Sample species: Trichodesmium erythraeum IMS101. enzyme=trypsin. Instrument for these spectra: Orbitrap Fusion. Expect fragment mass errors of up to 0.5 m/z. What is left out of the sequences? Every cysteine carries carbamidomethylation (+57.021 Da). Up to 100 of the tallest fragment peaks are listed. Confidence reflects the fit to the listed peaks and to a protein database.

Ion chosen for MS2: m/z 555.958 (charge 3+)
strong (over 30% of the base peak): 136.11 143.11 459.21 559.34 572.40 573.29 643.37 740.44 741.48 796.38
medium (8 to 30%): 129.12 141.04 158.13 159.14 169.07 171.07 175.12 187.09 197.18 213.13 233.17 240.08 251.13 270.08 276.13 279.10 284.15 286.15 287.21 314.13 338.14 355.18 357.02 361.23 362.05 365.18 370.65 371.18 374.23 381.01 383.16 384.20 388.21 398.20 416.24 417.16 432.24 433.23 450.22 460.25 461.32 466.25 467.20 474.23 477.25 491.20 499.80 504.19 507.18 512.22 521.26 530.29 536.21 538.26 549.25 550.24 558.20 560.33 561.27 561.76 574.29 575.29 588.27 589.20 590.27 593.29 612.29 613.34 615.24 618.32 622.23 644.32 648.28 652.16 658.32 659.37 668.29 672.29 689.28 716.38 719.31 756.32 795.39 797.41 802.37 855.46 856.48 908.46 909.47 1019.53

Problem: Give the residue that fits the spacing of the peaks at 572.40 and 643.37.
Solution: gap=70.97; residue=alanine (A); residue mass=71.04

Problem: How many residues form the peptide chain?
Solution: It has 16 residues.

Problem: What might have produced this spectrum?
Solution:
1. AVYGSGLYDPAIANVR	0.99

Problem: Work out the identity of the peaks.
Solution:
mz,ion
175.12,y1
388.21,y3
459.21,y4
572.40,y5
643.37,y6
740.44,y7
855.46,y8
171.07,b2
648.28,b7
512.22,b10^2+
158.13,y1-NH3
143.11,a2
371.18,y3-NH3 or y7^2+
136.11,immonium Y
573.29,y5 M+1
644.32,y6 M+1
741.48,y7 M+1
856.48,y8 M+1

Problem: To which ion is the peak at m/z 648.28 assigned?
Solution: What appears at m/z 648.28 is b7, namely the first 7 residues (AVYGSGL), charge 1+.

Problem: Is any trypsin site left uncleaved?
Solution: No.

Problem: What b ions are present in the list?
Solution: b2, b7 and b10.

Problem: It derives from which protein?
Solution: Photosystem I reaction center subunit XI (Tery_2485, Q111Y1), residues 178 to 193.